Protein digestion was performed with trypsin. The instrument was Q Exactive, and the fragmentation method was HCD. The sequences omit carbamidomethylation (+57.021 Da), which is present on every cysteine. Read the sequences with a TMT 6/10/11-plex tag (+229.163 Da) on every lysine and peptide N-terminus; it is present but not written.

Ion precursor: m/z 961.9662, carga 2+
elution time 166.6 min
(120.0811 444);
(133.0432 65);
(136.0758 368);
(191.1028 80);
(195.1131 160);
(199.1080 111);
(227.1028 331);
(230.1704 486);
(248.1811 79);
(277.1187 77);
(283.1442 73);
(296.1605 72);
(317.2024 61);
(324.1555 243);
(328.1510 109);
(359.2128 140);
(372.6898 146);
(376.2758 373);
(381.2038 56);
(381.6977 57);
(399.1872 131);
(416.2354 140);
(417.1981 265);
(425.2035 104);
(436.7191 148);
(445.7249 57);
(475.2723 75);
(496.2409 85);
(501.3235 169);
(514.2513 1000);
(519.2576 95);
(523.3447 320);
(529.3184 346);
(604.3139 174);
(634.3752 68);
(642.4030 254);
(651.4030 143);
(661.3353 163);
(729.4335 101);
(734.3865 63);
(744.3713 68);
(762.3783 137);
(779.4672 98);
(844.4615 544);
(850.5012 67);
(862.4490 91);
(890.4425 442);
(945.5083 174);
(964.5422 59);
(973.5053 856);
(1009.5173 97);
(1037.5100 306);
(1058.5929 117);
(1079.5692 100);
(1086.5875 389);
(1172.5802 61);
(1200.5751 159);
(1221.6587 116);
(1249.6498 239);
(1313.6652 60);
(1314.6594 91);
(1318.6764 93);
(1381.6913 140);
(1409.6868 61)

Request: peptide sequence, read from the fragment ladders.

The precursor ion (m/z 961.9662, charge 2+) has a neutral mass of 1921.918 Da.

y ladder from the C-terminus, baseline water + proton = 19.018:
y2 191.1028: +172.0850 = a gap (could be A + T, in either order)
y4 417.1981: +226.0953 = a gap (could be E + P, in either order)
y5 514.2513: +97.0532 = P
From the final y ion to the full peptide (MH+): 1408.67 = an unassigned stretch

We read the b series from the N-terminus, starting from a proton (1.007):
b1 359.2128: +358.2055 = E with the terminal +229.16
b2 416.2354: +57.0226 = G
b3 529.3184: +113.0830 = L/I
b4 642.4030: +113.0846 = L/I
b5 729.4335: +87.0305 = S
b6 844.4615: +115.0280 = D
b7 973.5053: +129.0438 = E
b8 1086.5875: +113.0822 = L/I
b9 1249.6498: +163.0623 = Y
b10 1409.6868: +160.0370 = C(+57.02)

From these steps alone: EGLLSDELYCP[226.0953 Da][172.0850 Da]. I and L are not distinguished.

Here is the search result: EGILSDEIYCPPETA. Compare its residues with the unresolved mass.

226.0953 = PE (calculated 226.095)
172.0850 = TA (calculated 172.085)
The peptide's calculated mass is 1921.918 Da.

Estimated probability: 99%
Ion assignments: 133.0432 [C(cam) immonium], 136.0758 [Y immonium], 191.1028 [y2], 195.1131 [internal PP], 199.1080 [internal PE-CO], 227.1028 [internal PE], 230.1704 [whole tag], 324.1555 [internal PPE], 328.1510 [internal PET], 359.2128 [b1], 399.1872 [y4-H2O], 416.2354 [b2], 417.1981 [y4], 425.2035 [internal PPET], 496.2409 [y5-H2O], 501.3235 [a3], 514.2513 [y5], 529.3184 [b3], 642.4030 [b4], 729.4335 [b5], 844.4615 [b6], 945.5083 [a7], 973.5053 [b7], 1058.5929 [a8], 1086.5875 [b8], 1221.6587 [a9], 1249.6498 [b9], 1381.6913 [a10], 1409.6868 [b10]